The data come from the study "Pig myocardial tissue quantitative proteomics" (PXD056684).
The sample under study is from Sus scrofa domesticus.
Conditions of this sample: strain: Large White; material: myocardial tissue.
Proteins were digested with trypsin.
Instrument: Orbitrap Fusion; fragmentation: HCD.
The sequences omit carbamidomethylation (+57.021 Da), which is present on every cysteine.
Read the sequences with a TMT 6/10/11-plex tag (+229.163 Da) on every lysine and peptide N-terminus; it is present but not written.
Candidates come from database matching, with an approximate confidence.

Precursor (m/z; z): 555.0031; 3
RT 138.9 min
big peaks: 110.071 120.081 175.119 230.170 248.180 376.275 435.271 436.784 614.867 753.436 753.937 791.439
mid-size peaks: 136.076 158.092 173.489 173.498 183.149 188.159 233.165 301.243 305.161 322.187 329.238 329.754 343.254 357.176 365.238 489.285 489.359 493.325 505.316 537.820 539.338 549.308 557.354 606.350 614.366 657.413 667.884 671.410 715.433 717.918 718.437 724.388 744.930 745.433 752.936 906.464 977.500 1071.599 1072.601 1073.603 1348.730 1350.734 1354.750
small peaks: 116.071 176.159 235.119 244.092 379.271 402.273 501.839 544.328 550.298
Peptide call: VKADLQDLFR
Match probability: 99%
Modifications: only the fixed ones
Chemical formula: C70[13C]8H129N17[15N]2O20
Monoisotopic mass: 1661.9870 Da
Precursor error: +0.3 ppm
Bond coverage: 9 of 9
Order taken from the database: none
Identified fragments: 175.119 (y1), 322.187 (y2), 435.271 (y3), 550.298 (y4), 791.439 (y6), 906.464 (y7), 977.500 (y8), 667.884 (y9++), 329.238 (b1), 379.271 (b3++), 436.784 (b4++), 493.325 (b5++), 557.354 (b6++), 614.867 (b7++), 671.410 (b8++), 158.092 (y1-NH3), 305.161 (y2-NH3), 606.350 (b7-NH3++), 301.243 (a1), 244.092 (int(QD)), 357.176 (int(DLQ)), 544.328 (int(KAD)), 657.413 (int(KADL)), 120.081 (immonium F), 230.170 (intact tag)